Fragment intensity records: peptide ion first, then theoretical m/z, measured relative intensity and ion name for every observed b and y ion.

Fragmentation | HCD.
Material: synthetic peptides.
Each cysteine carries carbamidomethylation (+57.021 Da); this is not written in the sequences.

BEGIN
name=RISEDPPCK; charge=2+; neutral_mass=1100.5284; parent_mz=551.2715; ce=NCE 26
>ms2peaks
147.113: 1 y1
404.196: 2 y3
486.267: 1 b4
501.249: 91 y4
601.294: 100 b5
698.347: 2 b6
955.430: 2 b8
END

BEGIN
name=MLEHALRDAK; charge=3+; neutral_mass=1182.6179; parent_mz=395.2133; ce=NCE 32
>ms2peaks
147.113: 31 y1
218.150: 57 y2
245.132: 10 b2
333.177: 5 y3
337.203: 3 y6²⁺
405.733: 100 y7²⁺
470.254: 28 y8²⁺
483.745: 4 b8²⁺
489.278: 10 y4
526.796: 26 y9²⁺
602.362: 29 y5
673.399: 76 y6
810.458: 19 y7
939.501: 2 y8
END

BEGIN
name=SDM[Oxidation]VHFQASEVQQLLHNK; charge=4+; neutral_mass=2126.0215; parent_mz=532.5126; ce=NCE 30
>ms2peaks
131.081: 10 y2²⁺
147.113: 25 y1
203.066: 54 b2
256.153: 7 y4²⁺
261.156: 78 y2
312.695: 4 y5²⁺
350.102: 19 b3
370.208: 26 y9³⁺
376.724: 7 y6²⁺
398.215: 93 y3
399.219: 10 y10³⁺
431.182: 10 b7²⁺
440.754: 6 y7²⁺
449.170: 6 b4
466.700: 24 b8²⁺
490.288: 26 y8²⁺
510.216: 7 b9²⁺
511.299: 100 y4
514.607: 7 y13³⁺
554.809: 8 y9²⁺
560.294: 24 y14³⁺
574.737: 49 b10²⁺
586.229: 19 b5
593.316: 19 y15³⁺
598.325: 35 y10²⁺
624.272: 7 b11²⁺
624.383: 83 y5
633.844: 36 y11²⁺
642.328: 93 y16³⁺
680.670: 54 y17³⁺
697.873: 10 y12²⁺
752.441: 74 y6
771.407: 31 y13²⁺
839.937: 19 y14²⁺
861.356: 17 b7
880.500: 44 y7
932.393: 29 b8
979.568: 8 y8
1019.425: 7 b9
1148.468: 56 b10
END

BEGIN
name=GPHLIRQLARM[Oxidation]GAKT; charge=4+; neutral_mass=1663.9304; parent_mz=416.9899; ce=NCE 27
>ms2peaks
120.066: 51 y1
155.081: 19 b2
248.160: 2 y2
292.140: 21 b3
337.708: 9 b6²⁺
376.219: 3 y4
381.568: 3 b10³⁺
383.217: 2 y10³⁺
401.738: 18 b7²⁺
405.224: 11 b4
420.912: 14 y11³⁺
432.242: 2 y8²⁺
458.280: 8 b8²⁺
458.606: 43 y12³⁺
473.266: 17 b13³⁺
493.798: 3 b9²⁺
496.271: 2 y9²⁺
504.293: 100 y13³⁺
515.965: 35 b14³⁺
536.644: 2 y14³⁺
571.849: 5 b10²⁺
630.864: 4 y11²⁺
674.410: 4 b6
687.406: 5 y12²⁺
709.396: 6 b13²⁺
END

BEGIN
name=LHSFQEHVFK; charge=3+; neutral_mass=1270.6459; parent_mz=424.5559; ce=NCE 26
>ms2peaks
147.113: 25 y1
251.150: 100 b2
265.658: 12 y4²⁺
294.181: 35 y2
338.182: 8 b3
393.250: 23 y3
394.208: 6 y6²⁺
440.209: 33 b7²⁺
467.743: 23 y7²⁺
485.251: 4 b4
489.743: 15 b8²⁺
511.259: 90 y8²⁺
530.309: 25 y4
563.277: 8 b9²⁺
579.788: 46 y9²⁺
613.309: 6 b5
659.351: 25 y5
742.352: 10 b6
787.410: 35 y6
879.411: 4 b7
934.478: 4 y7
1021.510: 4 y8
END

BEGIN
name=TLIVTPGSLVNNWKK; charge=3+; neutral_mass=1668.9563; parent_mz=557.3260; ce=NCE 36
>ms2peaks
147.113: 11 y1
215.139: 77 b2
275.208: 10 y2
328.223: 9 b3
394.724: 1 y6²⁺
427.292: 2 b4
461.287: 6 y3
494.782: 3 y8²⁺
523.293: 9 y9²⁺
571.819: 100 y10²⁺
575.330: 9 y4
622.343: 27 y11²⁺
689.373: 25 y5
788.441: 28 y6
901.525: 13 y7
988.557: 13 y8
1045.579: 32 y9
1142.632: 45 y10
1243.679: 8 y11
END

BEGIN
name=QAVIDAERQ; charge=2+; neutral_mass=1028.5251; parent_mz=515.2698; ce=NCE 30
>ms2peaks
147.076: 30 y1
200.103: 24 b2
299.171: 23 b3
303.178: 7 y2
366.188: 11 y6²⁺
412.255: 2 b4
415.722: 2 y7²⁺
432.220: 9 y3
442.235: 6 b8²⁺
503.257: 39 y4
618.284: 100 y5
731.368: 69 y6
830.437: 49 y7
901.474: 10 y8
END

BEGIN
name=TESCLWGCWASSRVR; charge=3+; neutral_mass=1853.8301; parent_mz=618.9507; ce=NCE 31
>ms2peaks
175.119: 3 y1
231.098: 18 b2
318.130: 2 b3
511.253: 3 y8²⁺
539.764: 26 y9²⁺
632.804: 45 y10²⁺
689.346: 26 y11²⁺
769.361: 19 y12²⁺
812.877: 100 y13²⁺
877.398: 7 y14²⁺
1078.521: 1 y9
END

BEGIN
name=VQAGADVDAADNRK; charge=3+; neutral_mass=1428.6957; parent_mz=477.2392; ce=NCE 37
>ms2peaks
147.113: 3 y1
209.132: 3 y3²⁺
228.134: 46 b2
266.646: 3 y4²⁺
299.171: 7 b3
302.164: 8 y5²⁺
303.214: 5 y2
337.683: 15 y6²⁺
395.196: 15 y7²⁺
417.257: 93 y3
444.730: 15 y8²⁺
502.244: 14 y9²⁺
532.284: 35 y4
537.762: 7 y10²⁺
542.257: 7 b6
566.273: 9 y11²⁺
601.792: 7 y12²⁺
603.321: 50 y5
641.325: 1 b7
674.358: 81 y6
756.352: 2 b8
789.385: 100 y7
888.453: 22 y8
1003.480: 16 y9
1074.517: 3 y10
1131.539: 5 y11
END